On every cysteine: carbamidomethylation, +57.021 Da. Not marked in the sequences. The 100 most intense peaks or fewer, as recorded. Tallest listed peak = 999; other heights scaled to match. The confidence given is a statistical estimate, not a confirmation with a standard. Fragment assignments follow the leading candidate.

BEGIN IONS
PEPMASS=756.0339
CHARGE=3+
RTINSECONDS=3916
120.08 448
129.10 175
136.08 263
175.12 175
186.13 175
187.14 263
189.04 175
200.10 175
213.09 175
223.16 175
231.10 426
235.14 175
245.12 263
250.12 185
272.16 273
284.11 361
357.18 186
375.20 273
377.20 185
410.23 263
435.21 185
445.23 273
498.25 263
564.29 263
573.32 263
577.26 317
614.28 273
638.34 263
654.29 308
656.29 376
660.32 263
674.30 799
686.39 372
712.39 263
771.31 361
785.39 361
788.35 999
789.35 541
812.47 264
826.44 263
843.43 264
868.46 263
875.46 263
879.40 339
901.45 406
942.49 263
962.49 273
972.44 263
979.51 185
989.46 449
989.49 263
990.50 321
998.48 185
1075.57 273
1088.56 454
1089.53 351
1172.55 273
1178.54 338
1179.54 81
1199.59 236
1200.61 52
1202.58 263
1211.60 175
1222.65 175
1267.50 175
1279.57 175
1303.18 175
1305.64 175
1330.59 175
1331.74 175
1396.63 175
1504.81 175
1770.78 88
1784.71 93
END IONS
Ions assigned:
120.08 immonium F
175.12 y1
375.20 y3
577.26 y5
656.29 y6-18
674.30 y6
771.31 y7-17
785.39 b8
788.35 y7
901.45 y8
989.49 b10
990.50 b10 iso1
1088.56 b11
1178.54 y10
1179.54 y10 iso1
1202.58 b12
Candidates:
#1 VAGHSLGYGFVNYLNPSDAER (99%)
Calculated monoisotopic mass: 2265.0814 Da; Precursor mass error: -0.7 ppm; Share of listed intensity explained: 31%; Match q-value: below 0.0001; Neutral mass: 2265.080 Da; Order not shown by the fragments: V1-Y8, G9-F10, S17-D18, A19-E20

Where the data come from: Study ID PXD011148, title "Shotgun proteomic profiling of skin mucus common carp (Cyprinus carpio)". Sample: Cyprinus carpio. Sample conditions: material: skin mucus; treatment: Ichthyophthirius multifiliis exposure by cohabitation; time: 9 days post-exposure; group: exposed 9 days. Proteins were proteolysed with trypsin. The instrument was TripleTOF 5600.